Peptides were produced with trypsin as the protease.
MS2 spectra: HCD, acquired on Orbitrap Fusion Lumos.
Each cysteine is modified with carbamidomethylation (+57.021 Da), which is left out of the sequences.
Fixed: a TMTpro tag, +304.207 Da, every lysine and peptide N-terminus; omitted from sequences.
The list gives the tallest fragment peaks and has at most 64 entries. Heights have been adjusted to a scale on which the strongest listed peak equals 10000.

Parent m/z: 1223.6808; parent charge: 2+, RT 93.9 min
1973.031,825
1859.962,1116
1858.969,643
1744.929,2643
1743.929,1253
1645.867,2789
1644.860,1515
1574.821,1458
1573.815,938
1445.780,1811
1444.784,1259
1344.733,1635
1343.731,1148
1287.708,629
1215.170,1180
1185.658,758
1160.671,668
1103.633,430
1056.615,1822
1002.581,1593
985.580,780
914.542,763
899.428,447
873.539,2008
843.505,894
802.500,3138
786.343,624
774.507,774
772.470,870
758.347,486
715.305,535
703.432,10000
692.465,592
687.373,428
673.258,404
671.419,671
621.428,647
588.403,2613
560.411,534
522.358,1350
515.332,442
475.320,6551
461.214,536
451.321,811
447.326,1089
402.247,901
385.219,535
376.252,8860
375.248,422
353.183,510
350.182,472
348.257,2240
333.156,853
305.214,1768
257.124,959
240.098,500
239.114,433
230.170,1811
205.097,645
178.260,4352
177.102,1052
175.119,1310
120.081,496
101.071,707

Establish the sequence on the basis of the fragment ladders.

The precursor, m/z 1223.6808 with charge state 2+, has neutral mass 2445.347 Da.

y series | from C-terminus | start H2O + H+ (19.018):
y1 175.119: +156.101 = R
y(n) 402.247: +227.128 = tentatively A + R, or L/I + N, or Q + V, order unknown
y(n) 515.332: +113.085 = L/I
y(n) 671.419: +156.087 = tentatively R, or G + V, order unknown
y(n) 772.470: +101.051 = T
y(n) 843.505: +71.035 = A
y(n) 914.542: +71.037 = A
y(n) 985.580: +71.038 = A
y(n) 1056.615: +71.035 = A
y(n) 1185.658: +129.043 = E
y(n) 1343.731: +158.073 = tentatively A + S, or G + T, order unknown
y(n) 1444.784: +101.053 = T
y(n) 1573.815: +129.031 = E
y(n) 1644.860: +71.045 = A
y(n) 1743.929: +99.069 = V
y(n) 1858.969: +115.040 = D
From: last y ion; to: whole peptide (MH+); difference: 587.39 = a gap (residues unknown)

b ladder from the N-terminus, baseline proton = 1.007:
b1 376.252: +375.245 = A with the terminal +304.21
b2 475.320: +99.068 = V
b3 588.403: +113.083 = L/I
b4 703.432: +115.029 = D
b5 802.500: +99.068 = V
b6 873.539: +71.039 = A
b7 1002.581: +129.042 = E
b8 1103.633: +101.052 = T

The steps fix AVLDVAET[158.073]EAAAAT[156.087]L[227.128]R, where a mass stands for residues that they leave open. Leu and Ile weigh the same, so both are written L.

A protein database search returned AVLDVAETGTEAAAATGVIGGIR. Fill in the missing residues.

158.073 Da is GT, whose residues add up to 158.069.
156.087 Da is GV, whose residues add up to 156.090.
227.128 Da is GGI, whose residues add up to 227.127.
Its calculated mass is 2445.340 Da, and the precursor gives 2445.347.

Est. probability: 0.99
Peak labels: y1 175.119, y4 402.247, y5 515.332, y7 671.419, y8 772.470, y9 843.505, y10 914.542, y11 985.580, y12 1056.615, y13 1185.658, y15 1343.731, y16 1444.784, y17 1573.815, y18 1644.860, y19 1743.929, y20 1858.969, b1 376.252, b2 475.320, b3 588.403, b4 703.432, b5 802.500, b6 873.539, b7 1002.581, b8 1103.633, y4-17 385.219, a1 348.257, a2 447.326, a3 560.411, a5 774.507, precursor-17^2 1215.170, whole tag 305.214, y15 isotope 1344.733, y16 isotope 1445.780, y17 isotope 1574.821, y18 isotope 1645.867, y20 isotope 1859.962